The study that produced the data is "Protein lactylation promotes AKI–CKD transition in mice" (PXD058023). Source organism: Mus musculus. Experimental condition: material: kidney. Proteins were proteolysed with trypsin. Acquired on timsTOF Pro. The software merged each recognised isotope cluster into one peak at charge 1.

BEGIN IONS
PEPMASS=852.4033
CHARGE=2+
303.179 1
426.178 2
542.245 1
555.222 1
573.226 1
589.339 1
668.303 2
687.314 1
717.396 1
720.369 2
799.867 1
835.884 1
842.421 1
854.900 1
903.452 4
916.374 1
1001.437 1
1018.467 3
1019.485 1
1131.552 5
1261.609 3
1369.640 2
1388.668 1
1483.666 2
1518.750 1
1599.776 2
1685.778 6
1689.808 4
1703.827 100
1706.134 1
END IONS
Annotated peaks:
| m/z | ion |
|---|---|
| 303.179 | y2 |
| 717.396 | y5 |
| 903.452 | y7 |
| 1018.467 | y8 |
| 1131.552 | y9 |
| 1388.668 | y11 |
| 573.226 | b4 |
| 916.374 | b7 |
| 1001.437 | y8-NH3 |
| 426.178 | b3-H2O |
| 555.222 | b4-H2O |
| 668.303 | b5-H2O |
Candidate sequences:
1. EWQELDDAEK[+86.0368]AQR, uncertain
Measured neutral mass: 1702.792 Da